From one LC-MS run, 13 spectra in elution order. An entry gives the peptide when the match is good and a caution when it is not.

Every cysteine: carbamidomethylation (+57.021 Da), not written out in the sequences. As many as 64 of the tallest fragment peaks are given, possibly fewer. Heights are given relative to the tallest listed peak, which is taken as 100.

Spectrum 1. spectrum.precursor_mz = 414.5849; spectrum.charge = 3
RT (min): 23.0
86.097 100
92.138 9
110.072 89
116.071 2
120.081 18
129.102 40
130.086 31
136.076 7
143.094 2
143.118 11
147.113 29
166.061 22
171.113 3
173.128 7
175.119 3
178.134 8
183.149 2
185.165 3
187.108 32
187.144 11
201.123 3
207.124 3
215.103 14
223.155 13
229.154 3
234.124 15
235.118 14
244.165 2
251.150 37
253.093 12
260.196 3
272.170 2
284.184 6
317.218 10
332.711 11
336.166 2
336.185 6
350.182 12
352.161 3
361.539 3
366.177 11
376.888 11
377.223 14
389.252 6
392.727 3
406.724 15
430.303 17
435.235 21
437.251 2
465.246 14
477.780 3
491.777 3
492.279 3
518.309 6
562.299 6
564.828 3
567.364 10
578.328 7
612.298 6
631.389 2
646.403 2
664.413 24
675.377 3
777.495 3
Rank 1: unassigned

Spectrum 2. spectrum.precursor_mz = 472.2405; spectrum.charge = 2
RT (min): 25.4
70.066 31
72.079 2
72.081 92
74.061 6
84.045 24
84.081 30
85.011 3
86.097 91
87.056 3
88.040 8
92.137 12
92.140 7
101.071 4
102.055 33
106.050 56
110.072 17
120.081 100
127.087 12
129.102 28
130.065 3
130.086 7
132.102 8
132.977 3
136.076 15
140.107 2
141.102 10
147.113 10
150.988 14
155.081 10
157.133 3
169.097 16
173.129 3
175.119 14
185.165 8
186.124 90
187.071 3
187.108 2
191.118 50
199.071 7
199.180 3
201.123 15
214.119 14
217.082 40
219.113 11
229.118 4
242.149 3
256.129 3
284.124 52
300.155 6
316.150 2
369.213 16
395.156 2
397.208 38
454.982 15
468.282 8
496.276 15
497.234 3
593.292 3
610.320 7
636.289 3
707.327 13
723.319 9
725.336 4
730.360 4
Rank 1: no peptide assigned

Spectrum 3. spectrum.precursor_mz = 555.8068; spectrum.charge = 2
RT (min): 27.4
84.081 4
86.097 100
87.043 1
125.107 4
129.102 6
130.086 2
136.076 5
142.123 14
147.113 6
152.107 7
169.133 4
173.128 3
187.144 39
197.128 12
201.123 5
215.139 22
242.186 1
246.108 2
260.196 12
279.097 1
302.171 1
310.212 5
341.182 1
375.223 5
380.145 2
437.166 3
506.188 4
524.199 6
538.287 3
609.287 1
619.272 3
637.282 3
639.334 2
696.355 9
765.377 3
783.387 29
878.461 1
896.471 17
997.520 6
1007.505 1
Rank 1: no confident match

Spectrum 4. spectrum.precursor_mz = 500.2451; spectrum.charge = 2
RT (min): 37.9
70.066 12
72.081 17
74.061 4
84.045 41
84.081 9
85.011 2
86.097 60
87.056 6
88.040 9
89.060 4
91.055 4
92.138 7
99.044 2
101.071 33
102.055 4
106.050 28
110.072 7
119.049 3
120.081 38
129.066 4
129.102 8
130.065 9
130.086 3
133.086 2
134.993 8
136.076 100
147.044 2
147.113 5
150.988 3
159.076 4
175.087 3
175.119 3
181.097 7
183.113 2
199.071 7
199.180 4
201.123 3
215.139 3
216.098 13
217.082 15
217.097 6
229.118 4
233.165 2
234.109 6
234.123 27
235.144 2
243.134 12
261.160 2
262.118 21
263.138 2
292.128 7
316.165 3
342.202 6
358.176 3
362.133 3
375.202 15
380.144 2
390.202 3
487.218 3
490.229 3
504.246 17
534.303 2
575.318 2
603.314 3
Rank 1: NFIEVYQS (90%)
Modified residues: none | Calculated monoisotopic mass: 998.4709 Da | Cleavages seen: 6 of 7 | From protein: Cytidylate kinase (cmk_5, C7G7C3) | Organism: Roseburia intestinalis
Interpreted peaks: 106.05 (y1), 234.11 (y2), 262.12 (b2), 375.20 (b3), 504.25 (b4), 603.31 (b5), 88.04 (y1-H2O), 216.10 (y2-H2O), 217.08 (y2-NH3), 380.14 (y3-NH3), 358.18 (b3-NH3), 487.22 (b4-NH3), 87.06 (a1), 234.12 (a2), 575.32 (a5), 201.12 (internal-EV-CO), 215.14 (internal-IE-CO), 229.12 (internal-EV), 233.17 (internal-FI-CO), 235.14 (internal-VY-CO), 243.13 (internal-IE), 261.16 (internal-FI), 263.14 (internal-VY), 292.13 (internal-YQ), 342.20 (internal-IEV), 390.20 (internal-FIE), 72.08 (Imm-V), 84.05 (Imm-E-H2O), 86.10 (Imm-L/I), 101.07 (Imm-Q), 102.06 (Imm-E), 120.08 (Imm-F), 136.08 (Imm-Y)

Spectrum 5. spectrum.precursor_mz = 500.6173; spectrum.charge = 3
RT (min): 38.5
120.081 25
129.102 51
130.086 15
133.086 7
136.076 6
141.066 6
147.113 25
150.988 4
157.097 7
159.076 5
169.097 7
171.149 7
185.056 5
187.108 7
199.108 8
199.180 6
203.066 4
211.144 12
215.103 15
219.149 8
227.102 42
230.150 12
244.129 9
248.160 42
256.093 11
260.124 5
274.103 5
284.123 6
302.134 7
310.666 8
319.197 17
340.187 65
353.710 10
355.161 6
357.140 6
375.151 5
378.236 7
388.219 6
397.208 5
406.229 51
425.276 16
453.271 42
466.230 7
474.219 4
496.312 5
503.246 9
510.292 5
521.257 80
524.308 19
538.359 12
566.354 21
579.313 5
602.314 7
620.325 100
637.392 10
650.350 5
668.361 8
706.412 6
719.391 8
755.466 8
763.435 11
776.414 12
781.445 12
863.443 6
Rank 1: GEPILPVTDTTKTK (80%)
Interpreted peaks: 147.11 (y1), 248.16 (y2), 284.12 (b3), 397.21 (b4), 510.29 (b5), 706.41 (b7), 129.10 (y1-H2O), 130.09 (y1-NH3), 230.15 (y2-H2O), 776.41 (y7-H2O), 668.36 (b13-H2O(2+)), 159.08 (a2)

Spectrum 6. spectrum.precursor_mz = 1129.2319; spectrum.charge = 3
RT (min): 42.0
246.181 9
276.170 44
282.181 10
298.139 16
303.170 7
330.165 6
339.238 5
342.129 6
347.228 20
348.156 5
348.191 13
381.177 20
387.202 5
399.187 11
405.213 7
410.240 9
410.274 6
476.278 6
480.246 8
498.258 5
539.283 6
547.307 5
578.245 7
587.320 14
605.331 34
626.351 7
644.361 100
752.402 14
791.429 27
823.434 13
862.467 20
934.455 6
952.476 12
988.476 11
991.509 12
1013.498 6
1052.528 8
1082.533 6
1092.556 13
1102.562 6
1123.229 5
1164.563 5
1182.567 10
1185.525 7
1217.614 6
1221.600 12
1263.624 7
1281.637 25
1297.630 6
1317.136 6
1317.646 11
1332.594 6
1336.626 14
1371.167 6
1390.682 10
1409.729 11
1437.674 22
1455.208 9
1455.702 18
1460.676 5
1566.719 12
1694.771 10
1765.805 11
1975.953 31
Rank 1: unknown

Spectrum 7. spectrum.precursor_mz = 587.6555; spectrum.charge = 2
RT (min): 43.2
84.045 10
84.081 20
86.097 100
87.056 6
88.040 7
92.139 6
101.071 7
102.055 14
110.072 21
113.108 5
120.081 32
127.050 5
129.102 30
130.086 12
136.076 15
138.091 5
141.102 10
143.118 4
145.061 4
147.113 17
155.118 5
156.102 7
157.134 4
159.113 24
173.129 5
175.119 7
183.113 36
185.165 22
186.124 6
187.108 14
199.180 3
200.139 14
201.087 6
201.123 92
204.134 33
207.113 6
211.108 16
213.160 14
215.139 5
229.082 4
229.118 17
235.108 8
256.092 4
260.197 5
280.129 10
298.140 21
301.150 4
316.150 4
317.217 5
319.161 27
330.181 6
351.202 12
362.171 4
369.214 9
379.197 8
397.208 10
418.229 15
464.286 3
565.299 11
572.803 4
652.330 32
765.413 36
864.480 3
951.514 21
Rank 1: no peptide assigned

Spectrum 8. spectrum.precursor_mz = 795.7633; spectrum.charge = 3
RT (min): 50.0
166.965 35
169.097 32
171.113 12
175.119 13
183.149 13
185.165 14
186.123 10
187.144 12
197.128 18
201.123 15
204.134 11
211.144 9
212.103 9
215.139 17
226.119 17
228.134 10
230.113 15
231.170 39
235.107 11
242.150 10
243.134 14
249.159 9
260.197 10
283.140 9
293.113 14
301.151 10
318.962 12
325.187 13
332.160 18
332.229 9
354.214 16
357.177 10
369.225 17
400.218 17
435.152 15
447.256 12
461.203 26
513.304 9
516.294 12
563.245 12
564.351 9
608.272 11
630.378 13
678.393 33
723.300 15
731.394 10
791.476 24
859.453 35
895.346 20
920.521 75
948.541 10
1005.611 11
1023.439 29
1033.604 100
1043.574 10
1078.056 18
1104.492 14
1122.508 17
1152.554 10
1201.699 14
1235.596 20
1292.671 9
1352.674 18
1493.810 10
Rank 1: no confident match

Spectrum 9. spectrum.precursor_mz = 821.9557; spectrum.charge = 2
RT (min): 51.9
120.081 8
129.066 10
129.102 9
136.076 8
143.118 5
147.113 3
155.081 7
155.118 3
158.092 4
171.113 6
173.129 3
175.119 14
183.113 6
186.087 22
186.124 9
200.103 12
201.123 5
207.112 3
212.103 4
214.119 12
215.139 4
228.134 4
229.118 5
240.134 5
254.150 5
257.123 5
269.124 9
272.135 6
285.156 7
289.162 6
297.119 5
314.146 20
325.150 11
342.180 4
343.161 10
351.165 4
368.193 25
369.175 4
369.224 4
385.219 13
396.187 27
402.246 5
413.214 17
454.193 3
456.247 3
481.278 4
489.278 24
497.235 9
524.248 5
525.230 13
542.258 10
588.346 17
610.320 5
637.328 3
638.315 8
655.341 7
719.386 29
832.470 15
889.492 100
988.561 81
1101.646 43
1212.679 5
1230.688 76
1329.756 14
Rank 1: GAANVEIVGLMVSLNR (99%)
Modified residues: none | Calculated monoisotopic mass: 1641.8872 Da | Cleavages seen: 14 of 15
Interpreted peaks: 175.12 (y1), 289.16 (y2), 402.25 (y3), 489.28 (y4), 588.35 (y5), 719.39 (y6), 832.47 (y7), 889.49 (y8), 988.56 (y9), 1101.65 (y10), 1230.69 (y11), 1329.76 (y12), 129.07 (b2), 200.10 (b3), 314.15 (b4), 413.21 (b5), 542.26 (b6), 655.34 (b7), 158.09 (y1-NH3), 272.14 (y2-NH3), 385.22 (y3-NH3), 1212.68 (y11-H2O), 297.12 (b4-NH3), 396.19 (b5-NH3), 524.25 (b6-H2O), 525.23 (b6-NH3), 637.33 (b7-H2O), 638.32 (b7-NH3), 143.12 (internal-GL-CO), 171.11 (internal-GL), 173.13 (internal-SL-CO), 183.11 (internal-SL-H2O), 186.09 (internal-AN), 186.12 (internal-NV-CO), 201.12 (internal-SL), 214.12 (internal-NV), 228.13 (internal-LN), 229.12 (internal-VE), 257.12 (internal-AAN), 285.16 (internal-ANV), 325.15 (internal-NVE-H2O), 343.16 (internal-NVE), 456.25 (internal-NVEI)

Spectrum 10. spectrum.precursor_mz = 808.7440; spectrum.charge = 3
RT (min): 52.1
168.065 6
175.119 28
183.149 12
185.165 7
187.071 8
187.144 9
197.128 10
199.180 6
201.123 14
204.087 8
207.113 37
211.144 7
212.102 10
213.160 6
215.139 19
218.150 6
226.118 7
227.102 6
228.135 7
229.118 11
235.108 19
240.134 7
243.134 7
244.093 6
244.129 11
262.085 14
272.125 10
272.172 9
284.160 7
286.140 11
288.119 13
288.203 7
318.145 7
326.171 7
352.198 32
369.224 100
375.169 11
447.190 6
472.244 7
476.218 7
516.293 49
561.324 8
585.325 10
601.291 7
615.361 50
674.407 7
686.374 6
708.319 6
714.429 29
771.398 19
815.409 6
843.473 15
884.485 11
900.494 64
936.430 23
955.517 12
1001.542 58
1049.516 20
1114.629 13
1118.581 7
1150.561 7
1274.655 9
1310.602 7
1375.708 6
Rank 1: unassigned

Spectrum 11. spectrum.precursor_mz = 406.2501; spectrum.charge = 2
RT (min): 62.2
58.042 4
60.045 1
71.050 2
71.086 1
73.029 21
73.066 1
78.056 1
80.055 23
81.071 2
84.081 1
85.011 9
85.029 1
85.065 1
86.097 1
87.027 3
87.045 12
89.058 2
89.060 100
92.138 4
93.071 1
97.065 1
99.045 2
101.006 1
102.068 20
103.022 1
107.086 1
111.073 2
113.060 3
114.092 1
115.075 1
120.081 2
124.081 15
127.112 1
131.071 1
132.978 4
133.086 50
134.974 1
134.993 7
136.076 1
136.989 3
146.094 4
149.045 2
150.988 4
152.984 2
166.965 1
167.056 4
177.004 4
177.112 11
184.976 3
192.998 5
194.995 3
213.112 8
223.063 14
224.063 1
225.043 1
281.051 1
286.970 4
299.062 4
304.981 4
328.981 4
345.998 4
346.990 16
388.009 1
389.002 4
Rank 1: unidentified

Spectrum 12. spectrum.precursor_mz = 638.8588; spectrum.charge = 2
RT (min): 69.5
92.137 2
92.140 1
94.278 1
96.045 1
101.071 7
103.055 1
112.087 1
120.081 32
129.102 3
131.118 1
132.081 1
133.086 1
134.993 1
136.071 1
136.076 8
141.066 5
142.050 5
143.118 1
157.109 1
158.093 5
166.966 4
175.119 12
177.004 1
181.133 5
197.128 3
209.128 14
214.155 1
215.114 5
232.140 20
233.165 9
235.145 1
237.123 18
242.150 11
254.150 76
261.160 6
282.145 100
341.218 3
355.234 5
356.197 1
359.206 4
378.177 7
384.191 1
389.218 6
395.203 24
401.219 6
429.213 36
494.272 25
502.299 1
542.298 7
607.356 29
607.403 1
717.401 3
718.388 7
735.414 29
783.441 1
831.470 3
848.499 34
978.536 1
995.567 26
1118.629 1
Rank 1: no confident match

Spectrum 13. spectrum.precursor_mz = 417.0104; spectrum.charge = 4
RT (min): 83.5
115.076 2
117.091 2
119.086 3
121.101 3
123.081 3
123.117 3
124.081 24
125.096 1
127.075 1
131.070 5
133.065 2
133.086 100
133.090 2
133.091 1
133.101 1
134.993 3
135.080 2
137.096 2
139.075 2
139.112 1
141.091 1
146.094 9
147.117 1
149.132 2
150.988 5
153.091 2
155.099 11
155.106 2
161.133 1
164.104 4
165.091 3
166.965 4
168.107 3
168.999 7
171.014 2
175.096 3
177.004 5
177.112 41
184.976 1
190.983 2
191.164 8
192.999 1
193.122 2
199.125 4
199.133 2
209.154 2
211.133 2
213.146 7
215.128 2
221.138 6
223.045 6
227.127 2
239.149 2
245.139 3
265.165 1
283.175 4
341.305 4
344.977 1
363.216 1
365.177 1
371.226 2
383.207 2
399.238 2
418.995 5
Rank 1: no reliable match

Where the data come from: The sample under study is from Roseburia intestinalis L1-82. Cleaved with trypsin. Instrument = Q Exactive; fragmentation = HCD.